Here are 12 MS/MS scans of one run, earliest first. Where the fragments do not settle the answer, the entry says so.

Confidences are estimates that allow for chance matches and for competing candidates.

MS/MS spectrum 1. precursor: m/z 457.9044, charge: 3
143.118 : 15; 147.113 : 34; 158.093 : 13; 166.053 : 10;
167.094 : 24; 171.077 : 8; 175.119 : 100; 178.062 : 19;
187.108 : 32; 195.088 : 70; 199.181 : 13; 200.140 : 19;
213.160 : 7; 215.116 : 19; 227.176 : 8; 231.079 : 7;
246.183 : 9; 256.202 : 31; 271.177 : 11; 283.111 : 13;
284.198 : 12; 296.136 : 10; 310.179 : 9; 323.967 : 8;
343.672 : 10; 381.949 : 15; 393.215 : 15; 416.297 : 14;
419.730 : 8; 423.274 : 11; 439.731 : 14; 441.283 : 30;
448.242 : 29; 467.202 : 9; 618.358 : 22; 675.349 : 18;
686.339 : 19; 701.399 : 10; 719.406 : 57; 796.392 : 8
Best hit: QQNNLVEENRK
Reliability: very low
Assignments:
147.11: y1
675.35: y5
467.20: b4-H2O

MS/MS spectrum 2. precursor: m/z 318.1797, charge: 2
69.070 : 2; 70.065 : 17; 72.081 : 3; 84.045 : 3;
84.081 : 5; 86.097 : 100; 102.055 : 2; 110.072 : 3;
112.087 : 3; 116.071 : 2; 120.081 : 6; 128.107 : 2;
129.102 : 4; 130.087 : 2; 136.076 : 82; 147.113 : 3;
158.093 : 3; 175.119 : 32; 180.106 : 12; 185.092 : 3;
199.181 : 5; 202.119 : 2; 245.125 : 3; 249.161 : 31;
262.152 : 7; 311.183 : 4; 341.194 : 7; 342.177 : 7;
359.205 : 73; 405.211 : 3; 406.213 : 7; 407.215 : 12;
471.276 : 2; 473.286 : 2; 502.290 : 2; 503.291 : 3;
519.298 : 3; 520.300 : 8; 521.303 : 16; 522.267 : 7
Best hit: unidentified

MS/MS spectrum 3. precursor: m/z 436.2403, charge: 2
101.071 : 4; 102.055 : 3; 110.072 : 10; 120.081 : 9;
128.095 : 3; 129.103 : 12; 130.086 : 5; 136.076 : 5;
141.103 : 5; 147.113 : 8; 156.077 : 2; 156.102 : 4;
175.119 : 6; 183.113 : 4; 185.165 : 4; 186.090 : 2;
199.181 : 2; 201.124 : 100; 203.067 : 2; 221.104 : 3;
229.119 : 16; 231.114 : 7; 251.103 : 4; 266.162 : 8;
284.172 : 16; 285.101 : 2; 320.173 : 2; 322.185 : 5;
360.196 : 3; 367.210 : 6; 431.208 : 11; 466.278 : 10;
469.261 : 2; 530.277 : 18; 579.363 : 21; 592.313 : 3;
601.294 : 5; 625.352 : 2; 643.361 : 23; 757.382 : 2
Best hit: DIIVM(+15.99)HK
Reliability: high
Theoretical neutral mass: 870.4633 Da; Intensity explained: 76%; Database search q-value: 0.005
Assignments:
201.12: a2
643.36: y5
579.36: y5-CH4SO
530.28: y4
284.17: y2
229.12: b2
129.10: y1-H2O
431.21: y3
110.07: H immonium
466.28: y4-CH4SO
147.11: y1
266.16: y2-H2O
367.21: y3-CH4SO
322.19: y5^2
130.09: y1-NH3
360.20: internal IVM(+15.99)
285.10: internal M(+15.99)H

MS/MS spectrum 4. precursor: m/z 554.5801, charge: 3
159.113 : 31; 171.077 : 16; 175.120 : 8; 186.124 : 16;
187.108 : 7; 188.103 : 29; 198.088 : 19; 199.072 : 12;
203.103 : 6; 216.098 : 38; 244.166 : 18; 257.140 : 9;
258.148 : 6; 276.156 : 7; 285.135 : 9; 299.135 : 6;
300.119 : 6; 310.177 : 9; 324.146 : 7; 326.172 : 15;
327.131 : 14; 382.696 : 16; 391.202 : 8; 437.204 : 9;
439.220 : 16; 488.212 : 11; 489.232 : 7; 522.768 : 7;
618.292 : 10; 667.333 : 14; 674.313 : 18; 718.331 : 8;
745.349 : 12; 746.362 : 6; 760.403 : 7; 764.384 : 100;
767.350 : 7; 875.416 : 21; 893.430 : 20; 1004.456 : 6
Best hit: no peptide assigned

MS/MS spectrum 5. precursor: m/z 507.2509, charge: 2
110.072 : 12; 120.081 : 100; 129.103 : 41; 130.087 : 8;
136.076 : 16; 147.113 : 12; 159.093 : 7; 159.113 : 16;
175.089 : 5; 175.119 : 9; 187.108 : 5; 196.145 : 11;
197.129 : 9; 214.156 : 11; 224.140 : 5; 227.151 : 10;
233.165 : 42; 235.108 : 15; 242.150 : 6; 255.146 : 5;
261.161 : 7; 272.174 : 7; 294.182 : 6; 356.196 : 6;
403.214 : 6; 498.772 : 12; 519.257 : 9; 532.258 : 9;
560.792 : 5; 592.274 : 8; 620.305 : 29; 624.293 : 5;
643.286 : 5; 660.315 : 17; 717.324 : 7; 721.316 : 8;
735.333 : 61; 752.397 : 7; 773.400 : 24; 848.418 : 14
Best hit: no reliable match

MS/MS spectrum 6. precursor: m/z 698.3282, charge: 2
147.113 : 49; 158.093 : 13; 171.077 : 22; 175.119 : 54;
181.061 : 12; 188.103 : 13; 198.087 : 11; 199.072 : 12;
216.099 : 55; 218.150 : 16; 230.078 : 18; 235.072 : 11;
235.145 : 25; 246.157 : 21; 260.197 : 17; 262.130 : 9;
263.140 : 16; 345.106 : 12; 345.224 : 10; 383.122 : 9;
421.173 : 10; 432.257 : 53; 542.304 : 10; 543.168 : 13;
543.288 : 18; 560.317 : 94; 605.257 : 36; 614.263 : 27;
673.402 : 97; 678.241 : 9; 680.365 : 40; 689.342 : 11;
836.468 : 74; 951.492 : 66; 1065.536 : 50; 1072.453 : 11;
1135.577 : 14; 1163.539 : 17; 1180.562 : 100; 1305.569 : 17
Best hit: no peptide assigned

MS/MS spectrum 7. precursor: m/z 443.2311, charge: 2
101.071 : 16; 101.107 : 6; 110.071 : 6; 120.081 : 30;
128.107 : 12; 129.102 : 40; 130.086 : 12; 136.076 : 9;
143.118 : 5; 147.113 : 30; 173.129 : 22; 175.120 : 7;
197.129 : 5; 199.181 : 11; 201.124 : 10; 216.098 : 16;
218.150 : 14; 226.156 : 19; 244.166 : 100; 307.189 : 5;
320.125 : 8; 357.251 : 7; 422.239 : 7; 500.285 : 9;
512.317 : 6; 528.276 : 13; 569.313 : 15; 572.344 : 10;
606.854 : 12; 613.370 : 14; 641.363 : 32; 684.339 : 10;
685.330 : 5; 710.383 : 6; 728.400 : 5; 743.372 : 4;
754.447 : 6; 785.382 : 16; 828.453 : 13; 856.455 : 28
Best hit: none found
Some peaks fit a peptide that may have been co-isolated: ILREELSQIPK [z=3] - y1 147.11, y2 244.17, y3 357.25, b4 512.32, y5 572.34, b5 641.36, b6 754.45

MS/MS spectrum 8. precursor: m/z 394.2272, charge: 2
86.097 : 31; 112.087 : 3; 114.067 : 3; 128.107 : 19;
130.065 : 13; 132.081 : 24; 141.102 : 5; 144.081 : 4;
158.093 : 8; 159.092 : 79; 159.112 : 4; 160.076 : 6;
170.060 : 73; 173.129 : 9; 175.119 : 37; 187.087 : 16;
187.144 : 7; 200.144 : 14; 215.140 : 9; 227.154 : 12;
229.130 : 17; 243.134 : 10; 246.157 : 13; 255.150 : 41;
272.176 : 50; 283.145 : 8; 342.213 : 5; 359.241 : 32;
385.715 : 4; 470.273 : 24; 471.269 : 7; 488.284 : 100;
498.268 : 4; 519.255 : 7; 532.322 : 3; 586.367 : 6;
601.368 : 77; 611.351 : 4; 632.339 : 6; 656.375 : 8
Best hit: ELGQLAR selected as M+1
Reliability: very low
Other possibilities: WLVANGK (very low)
Assignments, taking the likeliest candidate:
175.12: y1
359.24: y3
86.10: L/I immonium
470.27: y4-NH3
229.13: y2-NH3
246.16: y2
243.13: b2
215.14: a2
158.09: y1-NH3
342.21: y3-NH3
112.09: R-NH3 immonium

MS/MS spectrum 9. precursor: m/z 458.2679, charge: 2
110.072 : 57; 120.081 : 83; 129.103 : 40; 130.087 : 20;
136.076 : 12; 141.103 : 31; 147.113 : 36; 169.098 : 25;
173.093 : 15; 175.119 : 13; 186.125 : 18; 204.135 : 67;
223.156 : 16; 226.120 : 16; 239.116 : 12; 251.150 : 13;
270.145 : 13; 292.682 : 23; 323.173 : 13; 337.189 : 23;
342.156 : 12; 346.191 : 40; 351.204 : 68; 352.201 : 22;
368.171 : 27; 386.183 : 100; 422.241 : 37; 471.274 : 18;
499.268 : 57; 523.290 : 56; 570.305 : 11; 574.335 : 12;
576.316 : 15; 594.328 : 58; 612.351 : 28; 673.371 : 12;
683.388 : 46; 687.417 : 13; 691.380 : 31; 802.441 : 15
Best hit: IDLSQALR
Reliability: high
Theoretical neutral mass: 914.5185 Da; Intensity explained: 4%; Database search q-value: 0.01
Assignments:
802.44: y7
175.12: y1
687.42: y6
574.34: y5
Further peaks fit a co-eluting peptide: FTHILAPATAFGK [z=3] - y1 147.11, y2 204.14, y3 351.20, b3 386.18, y4 422.24, b4 499.27, y5 523.29, y6 594.33, b5 612.35, b6 683.39, y7 691.38

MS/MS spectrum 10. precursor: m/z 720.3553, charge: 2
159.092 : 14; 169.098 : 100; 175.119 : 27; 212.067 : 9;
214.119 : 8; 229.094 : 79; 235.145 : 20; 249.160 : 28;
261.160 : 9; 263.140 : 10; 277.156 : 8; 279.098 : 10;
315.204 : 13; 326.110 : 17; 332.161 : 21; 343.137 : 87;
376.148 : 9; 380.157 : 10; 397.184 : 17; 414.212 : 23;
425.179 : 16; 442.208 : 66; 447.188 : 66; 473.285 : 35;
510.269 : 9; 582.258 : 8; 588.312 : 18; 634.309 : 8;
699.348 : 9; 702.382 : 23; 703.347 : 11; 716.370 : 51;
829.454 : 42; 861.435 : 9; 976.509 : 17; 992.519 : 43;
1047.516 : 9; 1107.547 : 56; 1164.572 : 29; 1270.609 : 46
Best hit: unidentified

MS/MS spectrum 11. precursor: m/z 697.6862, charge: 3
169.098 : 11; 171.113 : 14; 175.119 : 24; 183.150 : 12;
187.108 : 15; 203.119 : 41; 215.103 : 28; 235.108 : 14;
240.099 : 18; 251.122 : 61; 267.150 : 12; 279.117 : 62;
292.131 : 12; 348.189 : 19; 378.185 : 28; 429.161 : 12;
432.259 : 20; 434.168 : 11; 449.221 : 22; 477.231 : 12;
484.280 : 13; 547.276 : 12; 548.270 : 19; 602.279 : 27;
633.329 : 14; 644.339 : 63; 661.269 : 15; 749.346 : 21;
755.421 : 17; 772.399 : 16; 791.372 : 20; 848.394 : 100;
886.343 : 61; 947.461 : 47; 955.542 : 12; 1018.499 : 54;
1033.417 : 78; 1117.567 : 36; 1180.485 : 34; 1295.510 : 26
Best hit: none found
Some peaks fit a peptide that may have been co-isolated: FMVAVGGWAEGGSK [z=2] - b2 279.12, y4 348.19, b3 378.19, b4 449.22, y5 477.23, y6 548.27, y8 791.37, y9 848.39, y10 947.46, y11 1018.50, y12 1117.57

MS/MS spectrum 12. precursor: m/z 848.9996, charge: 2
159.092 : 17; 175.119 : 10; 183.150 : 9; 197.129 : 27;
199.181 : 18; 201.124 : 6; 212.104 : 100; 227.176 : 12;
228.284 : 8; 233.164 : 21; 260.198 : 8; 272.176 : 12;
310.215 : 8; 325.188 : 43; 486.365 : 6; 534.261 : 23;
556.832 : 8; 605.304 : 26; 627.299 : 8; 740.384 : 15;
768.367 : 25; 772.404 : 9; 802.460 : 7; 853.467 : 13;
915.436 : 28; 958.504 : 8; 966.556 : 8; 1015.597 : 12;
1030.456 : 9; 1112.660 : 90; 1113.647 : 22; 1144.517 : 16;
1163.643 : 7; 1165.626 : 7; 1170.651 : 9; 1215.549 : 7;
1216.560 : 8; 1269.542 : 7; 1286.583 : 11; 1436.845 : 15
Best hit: FIPNLPAESLELILK
Reliability: high
Theoretical neutral mass: 1695.9811 Da; Intensity explained: 30%; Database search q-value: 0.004
Assignments:
1112.66: y10
325.19: internal IPN
233.16: a2
1436.85: y13
1015.60: y9
556.83: y10^2
627.30: internal PAESLE
260.20: y2
486.37: y4

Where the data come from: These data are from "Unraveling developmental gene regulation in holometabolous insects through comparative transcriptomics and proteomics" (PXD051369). Biological source: Bombyx mori. Sample conditions: material: whole animal; time: pupa, day 3 post-pupation; stage: pupa. The proteins underwent trypsin digestion. MS2 spectra: HCD, acquired on Orbitrap Exploris 480.